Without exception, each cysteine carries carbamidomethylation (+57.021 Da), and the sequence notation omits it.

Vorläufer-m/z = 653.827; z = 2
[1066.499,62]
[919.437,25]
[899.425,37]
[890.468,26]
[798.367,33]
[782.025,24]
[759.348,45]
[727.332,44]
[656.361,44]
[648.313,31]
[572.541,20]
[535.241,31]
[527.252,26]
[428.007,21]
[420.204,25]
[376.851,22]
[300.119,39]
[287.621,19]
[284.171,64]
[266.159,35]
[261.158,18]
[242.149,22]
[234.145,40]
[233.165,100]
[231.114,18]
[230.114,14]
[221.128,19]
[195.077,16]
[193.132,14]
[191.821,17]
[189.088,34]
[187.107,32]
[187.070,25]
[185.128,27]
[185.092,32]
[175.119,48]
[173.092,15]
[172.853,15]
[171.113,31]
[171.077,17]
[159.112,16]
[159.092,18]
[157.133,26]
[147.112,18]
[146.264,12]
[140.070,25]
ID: FIFTAAEAGDHK
Match confidence: very strong, 99%
Could also be: none close
Modifications: none
Formula: C60H87N15O18
Calculated mass: 1305.6354 Da
Protein: Protein ERP1 (MMYC01_208879, A0A175VTC3)
Residues: 88-99
Protein's organism: Madurella mycetomatis
Neutral mass: 1305.639 Da
Order not fixed by the main ion series: F1-I2, A6-E7, A8-D10
Fragment assignments: y1 at 147.112, a2 at 233.165, b2 at 261.158, y2-H2O at 266.159, y2 at 284.171, y5 at 527.252, y7 at 727.332, y8 at 798.367, y9 at 899.425

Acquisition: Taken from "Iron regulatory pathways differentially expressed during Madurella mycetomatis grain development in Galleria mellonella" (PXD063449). Source organism: Madurella mycetomatis. Enzymatic digestion was performed using trypsin. The instrument in this experiment was Q Exactive; ions were fragmented by HCD.